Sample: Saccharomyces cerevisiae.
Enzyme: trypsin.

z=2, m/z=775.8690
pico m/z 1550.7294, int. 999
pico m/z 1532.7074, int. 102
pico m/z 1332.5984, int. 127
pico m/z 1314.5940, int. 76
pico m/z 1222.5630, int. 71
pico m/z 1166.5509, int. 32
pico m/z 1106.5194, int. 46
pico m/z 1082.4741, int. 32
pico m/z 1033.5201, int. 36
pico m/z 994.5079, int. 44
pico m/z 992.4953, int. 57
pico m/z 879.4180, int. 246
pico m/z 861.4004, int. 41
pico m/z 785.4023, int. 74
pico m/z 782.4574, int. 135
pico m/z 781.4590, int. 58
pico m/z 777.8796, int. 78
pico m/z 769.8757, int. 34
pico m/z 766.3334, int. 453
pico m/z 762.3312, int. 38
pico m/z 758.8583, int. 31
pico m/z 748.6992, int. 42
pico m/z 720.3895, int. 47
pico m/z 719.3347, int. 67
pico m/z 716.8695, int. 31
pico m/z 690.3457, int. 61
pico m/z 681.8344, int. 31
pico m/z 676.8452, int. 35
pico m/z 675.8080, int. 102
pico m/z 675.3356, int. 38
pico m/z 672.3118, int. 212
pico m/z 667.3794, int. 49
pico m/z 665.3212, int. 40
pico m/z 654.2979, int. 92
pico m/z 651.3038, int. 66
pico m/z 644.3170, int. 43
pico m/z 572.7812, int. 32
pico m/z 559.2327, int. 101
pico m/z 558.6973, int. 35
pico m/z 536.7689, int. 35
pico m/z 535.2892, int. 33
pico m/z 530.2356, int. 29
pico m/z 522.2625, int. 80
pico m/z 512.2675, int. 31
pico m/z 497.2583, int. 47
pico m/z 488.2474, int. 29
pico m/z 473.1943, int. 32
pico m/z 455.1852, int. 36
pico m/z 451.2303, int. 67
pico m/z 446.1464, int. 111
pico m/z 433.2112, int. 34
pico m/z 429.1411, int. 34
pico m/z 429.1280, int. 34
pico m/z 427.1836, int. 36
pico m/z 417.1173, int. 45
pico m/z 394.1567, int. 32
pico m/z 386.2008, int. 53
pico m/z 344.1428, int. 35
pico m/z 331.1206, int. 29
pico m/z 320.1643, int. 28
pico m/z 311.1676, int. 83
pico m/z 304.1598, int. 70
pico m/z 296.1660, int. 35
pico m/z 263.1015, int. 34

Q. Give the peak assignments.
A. 304.1598 [y2] | 451.2303 [y3] | 522.2625 [y4] | 651.3038 [y5] | 766.3334 [y6] | 879.4180 [y7] | 992.4953 [y8] | 1222.5630 [y10] | 675.8080 [y11(2+)] | 719.3347 [y12(2+)] | 559.2327 [b5] | 672.3118 [b6] | 785.4023 [b7] | 433.2112 [y3-18] | 861.4004 [y7-18] | 488.2474 [y8-17(2+)] | 1332.5984 [y11-18] | 311.1676 [b3-18] | 427.1836 [b4-17] | 654.2979 [b6-18] | 1082.4741 [b10-18] | 644.3170 [a6] | 1550.7294 [precursor] | 331.1206 [SQD internal] | 344.1428 [DDL internal] | 446.1464 [SQDD internal]

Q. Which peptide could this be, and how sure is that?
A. ISQDDLLDEAFER (confident)

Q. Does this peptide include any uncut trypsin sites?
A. It has none.